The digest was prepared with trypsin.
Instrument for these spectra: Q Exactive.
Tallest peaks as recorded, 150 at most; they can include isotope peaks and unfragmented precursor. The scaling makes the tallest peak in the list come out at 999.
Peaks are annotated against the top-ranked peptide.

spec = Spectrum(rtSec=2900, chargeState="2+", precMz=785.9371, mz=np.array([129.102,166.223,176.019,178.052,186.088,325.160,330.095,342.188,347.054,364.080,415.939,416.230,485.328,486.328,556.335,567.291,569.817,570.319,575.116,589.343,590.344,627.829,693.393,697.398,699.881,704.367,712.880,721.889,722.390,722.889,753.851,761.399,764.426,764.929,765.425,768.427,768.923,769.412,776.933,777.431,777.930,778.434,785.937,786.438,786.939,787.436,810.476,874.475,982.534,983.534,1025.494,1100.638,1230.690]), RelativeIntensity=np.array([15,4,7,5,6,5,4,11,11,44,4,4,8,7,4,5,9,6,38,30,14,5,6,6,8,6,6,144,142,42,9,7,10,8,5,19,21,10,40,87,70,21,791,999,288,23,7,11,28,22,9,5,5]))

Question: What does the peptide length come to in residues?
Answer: Peptide length = 14 residues.

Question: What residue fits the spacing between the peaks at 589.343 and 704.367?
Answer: Difference 115.024, in line with aspartate (D) (residue mass 115.027).

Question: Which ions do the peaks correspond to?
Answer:
- y(5), 589.343
- y(6) +D, 704.367
- y(7) +G, 761.399
- y(8) +I, 874.475
- y(10) +LI, 1100.638
- y(12)^2 +RE, 693.393
- b(2) +GQ, 186.088
- b(3) +R, 342.188
- b(6) +ELI, 697.398
- b(7) +I, 810.476
- b(9) +GD, 982.534
- b(10)^2 +R, 569.817
- b(13)^2 +QTG, 712.880
- y(1)-18, 129.102
- b(3)-17, 325.160
- b(5)-17, 567.291
- parent-18^2, 776.933
- parent-17^2, 777.431
- parent^2, 785.937
- b(10)^2 M+1, 570.319
- y(5) M+1, 590.344
- parent-17^2 M+1, 777.930
- parent-17^2 M+2, 778.434
- parent^2 M+1, 786.438
- parent^2 M+2, 786.939
- parent^2 M+3, 787.436
- b(9) M+1, 983.534

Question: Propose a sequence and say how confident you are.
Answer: GQRELIIGDRQTGK
Estimated probability: 99%